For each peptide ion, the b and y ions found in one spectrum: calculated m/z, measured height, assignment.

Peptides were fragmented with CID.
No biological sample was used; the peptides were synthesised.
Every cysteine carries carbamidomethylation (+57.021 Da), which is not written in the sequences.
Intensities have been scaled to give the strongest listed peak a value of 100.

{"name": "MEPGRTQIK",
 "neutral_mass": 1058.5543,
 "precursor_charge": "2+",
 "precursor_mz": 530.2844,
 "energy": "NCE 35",
 "ms2": [[245.155, 1, "y4²⁺"], [260.197, 1, "y2"], [261.090, 5, "b2"], [286.136, 1, "b5²⁺"], [323.206, 1, "y5²⁺"], [351.716, 1, "y6²⁺"], [358.143, 1, "b3"], [388.255, 1, "y3"], [400.243, 100, "y7²⁺"], [457.232, 1, "b8²⁺"], [464.764, 3, "y8²⁺"], [489.303, 1, "y4"], [571.266, 1, "b5"], [645.404, 1, "y5"], [672.313, 1, "b6"], [702.426, 1, "y6"], [799.478, 28, "y7"], [800.372, 13, "b7"], [913.456, 5, "b8"], [928.521, 1, "y8"]]}

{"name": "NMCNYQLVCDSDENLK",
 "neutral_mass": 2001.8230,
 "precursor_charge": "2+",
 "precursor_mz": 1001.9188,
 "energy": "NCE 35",
 "ms2": [[374.240, 4, "y3"], [406.121, 4, "b3"], [490.703, 1, "y8²⁺"], [503.282, 5, "y4"], [520.164, 2, "b4"], [540.237, 1, "y9²⁺"], [618.309, 8, "y5"], [660.809, 1, "y11²⁺"], [683.228, 16, "b5"], [705.341, 14, "y6"], [799.362, 2, "y13²⁺"], [811.286, 9, "b6"], [820.368, 20, "y7"], [879.377, 27, "y14²⁺"], [924.370, 14, "b7"], [980.399, 100, "y8"], [1023.439, 17, "b8"], [1079.467, 53, "y9"], [1183.469, 5, "b9"], [1192.551, 37, "y10"], [1298.496, 6, "b10"], [1320.610, 24, "y11"], [1385.528, 4, "b11"], [1483.673, 11, "y12"], [1500.555, 3, "b12"], [1597.716, 7, "y13"], [1629.598, 3, "b13"], [1743.641, 2, "b14"], [1757.747, 3, "y14"], [1856.725, 2, "b15"]]}

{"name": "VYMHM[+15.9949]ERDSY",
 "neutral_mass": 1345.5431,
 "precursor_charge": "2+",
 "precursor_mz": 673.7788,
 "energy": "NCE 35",
 "ms2": [[182.081, 1, "y1"], [263.139, 18, "b2"], [269.113, 13, "y2"], [335.146, 1, "y5²⁺"], [384.140, 1, "y3"], [394.180, 3, "b3"], [404.162, 1, "b6²⁺"], [408.663, 4, "y6²⁺"], [477.193, 55, "y7²⁺"], [482.212, 5, "b7²⁺"], [531.238, 16, "b4"], [539.726, 50, "b8²⁺"], [540.241, 50, "y4"], [542.713, 100, "y8²⁺"], [583.242, 45, "b9²⁺"], [624.245, 52, "y9²⁺"], [669.284, 1, "y5"], [678.274, 1, "b5"], [807.316, 8, "b6"], [816.319, 48, "y6"], [953.378, 48, "y7"], [963.418, 2, "b7"], [1078.444, 2, "b8"], [1084.419, 29, "y8"], [1165.476, 1, "b9"], [1247.482, 2, "y9"]]}

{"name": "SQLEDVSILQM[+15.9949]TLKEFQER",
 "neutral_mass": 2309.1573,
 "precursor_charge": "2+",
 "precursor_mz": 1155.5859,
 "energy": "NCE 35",
 "ms2": [[329.182, 2, "b3"], [432.220, 12, "y3"], [458.225, 5, "b4"], [573.251, 13, "b5"], [579.289, 63, "y4"], [599.300, 2, "y9²⁺"], [663.330, 3, "y10²⁺"], [672.320, 17, "b6"], [708.331, 89, "y5"], [719.872, 8, "y11²⁺"], [759.352, 11, "b7"], [776.414, 5, "y12²⁺"], [819.930, 21, "y13²⁺"], [836.426, 85, "y6"], [866.445, 5, "b15²⁺"], [869.464, 56, "y14²⁺"], [872.436, 13, "b8"], [926.977, 36, "y15²⁺"], [949.510, 40, "y7"], [985.520, 13, "b9"], [1004.009, 3, "b17²⁺"], [1048.041, 32, "y17²⁺"], [1050.558, 61, "y8"], [1068.530, 4, "b18²⁺"], [1112.070, 15, "y18²⁺"], [1113.579, 17, "b10"], [1197.593, 38, "y9"], [1260.614, 8, "b11"], [1325.652, 64, "y10"], [1361.662, 3, "b12"], [1438.736, 100, "y11"], [1474.746, 8, "b13"], [1551.820, 27, "y12"], [1602.841, 5, "b14"], [1638.852, 68, "y13"], [1731.883, 20, "b15"], [1737.920, 9, "y14"], [1852.947, 5, "y15"], [1878.952, 7, "b16"], [1981.990, 3, "y16"]]}

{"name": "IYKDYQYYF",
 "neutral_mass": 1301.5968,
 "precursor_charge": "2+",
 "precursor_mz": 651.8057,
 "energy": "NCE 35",
 "ms2": [[277.155, 13, "b2"], [329.150, 62, "y2"], [342.174, 1, "b5²⁺"], [405.250, 16, "b3"], [406.203, 6, "b6²⁺"], [487.735, 27, "b7²⁺"], [492.213, 31, "y3"], [520.277, 14, "b4"], [569.266, 95, "b8²⁺"], [595.264, 4, "y8²⁺"], [620.271, 20, "y4"], [683.340, 29, "b5"], [783.335, 5, "y5"], [811.398, 57, "b6"], [898.362, 10, "y6"], [974.462, 100, "b7"], [1026.457, 47, "y7"], [1137.525, 61, "b8"], [1189.520, 5, "y8"]]}

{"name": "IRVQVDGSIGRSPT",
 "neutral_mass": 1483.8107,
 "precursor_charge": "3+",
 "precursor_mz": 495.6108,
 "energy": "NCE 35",
 "ms2": [[185.134, 1, "b3²⁺"], [217.118, 2, "y2"], [249.163, 1, "b4²⁺"], [259.140, 1, "y5²⁺"], [270.192, 2, "b2"], [298.698, 3, "b5²⁺"], [304.150, 2, "y3"], [315.682, 17, "y6²⁺"], [356.211, 3, "b6²⁺"], [359.198, 10, "y7²⁺"], [369.261, 1, "b3"], [384.722, 5, "b7²⁺"], [387.709, 4, "y8²⁺"], [428.238, 14, "b8²⁺"], [445.222, 11, "y9²⁺"], [460.251, 4, "y4"], [484.780, 47, "b9²⁺"], [497.319, 1, "b4"], [513.291, 3, "b10²⁺"], [517.273, 100, "y5"], [591.341, 2, "b11²⁺"], [596.388, 11, "b5"], [608.320, 3, "y12²⁺"], [630.357, 15, "y6"], [634.857, 4, "b12²⁺"], [686.371, 1, "y13²⁺"], [711.415, 5, "b6"], [717.389, 4, "y7"], [768.436, 7, "b7"], [774.410, 1, "y8"], [855.468, 10, "b8"], [889.437, 2, "y9"], [968.552, 1, "b9"], [988.506, 1, "y10"]]}

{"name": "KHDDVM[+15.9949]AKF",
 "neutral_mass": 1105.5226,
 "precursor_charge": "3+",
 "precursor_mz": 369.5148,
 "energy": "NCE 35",
 "ms2": [[166.086, 23, "y1"], [183.113, 3, "y3²⁺"], [191.098, 5, "b3²⁺"], [248.611, 29, "b4²⁺"], [256.630, 21, "y4²⁺"], [266.161, 9, "b2"], [294.181, 7, "y2"], [298.145, 39, "b5²⁺"], [306.165, 64, "y5²⁺"], [363.678, 100, "y6²⁺"], [365.218, 6, "y3"], [381.188, 7, "b3"], [407.182, 12, "b7²⁺"], [421.192, 4, "y7²⁺"], [471.229, 20, "b8²⁺"], [489.721, 9, "y8²⁺"], [496.215, 38, "b4"], [512.254, 85, "y4"], [595.283, 11, "b5"], [611.322, 8, "y5"], [726.349, 3, "y6"], [742.319, 2, "b6"], [813.356, 5, "b7"], [841.376, 1, "y7"]]}

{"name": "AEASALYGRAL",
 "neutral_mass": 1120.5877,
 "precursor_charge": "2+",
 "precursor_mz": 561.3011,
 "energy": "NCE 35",
 "ms2": [[201.087, 13, "b2"], [203.139, 11, "y2"], [272.124, 12, "b3"], [290.166, 1, "y5²⁺"], [346.708, 1, "y6²⁺"], [359.156, 18, "b4"], [359.240, 18, "y3"], [382.227, 1, "y7²⁺"], [416.262, 94, "y4"], [430.193, 20, "b5"], [460.235, 25, "b9²⁺"], [461.261, 8, "y9²⁺"], [495.754, 68, "b10²⁺"], [543.277, 58, "b6"], [579.325, 100, "y5"], [692.409, 63, "y6"], [706.341, 39, "b7"], [763.362, 24, "b8"], [763.446, 24, "y7"], [850.478, 18, "y8"], [919.463, 26, "b9"], [921.515, 21, "y9"], [990.500, 15, "b10"], [1050.558, 1, "y10"]]}

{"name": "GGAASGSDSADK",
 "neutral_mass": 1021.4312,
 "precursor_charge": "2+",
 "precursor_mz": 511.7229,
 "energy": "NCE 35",
 "ms2": [[186.087, 14, "b3"], [257.124, 25, "b4"], [262.140, 6, "y2"], [311.638, 1, "y6²⁺"], [333.177, 2, "y3"], [344.156, 45, "b5"], [419.183, 5, "y9²⁺"], [420.209, 1, "y4"], [454.701, 45, "y10²⁺"], [483.212, 3, "y11²⁺"], [622.268, 18, "y6"], [679.289, 89, "y7"], [690.269, 3, "b9"], [761.306, 2, "b10"], [766.321, 100, "y8"], [837.358, 22, "y9"], [876.333, 3, "b11"], [908.396, 7, "y10"], [965.417, 3, "y11"]]}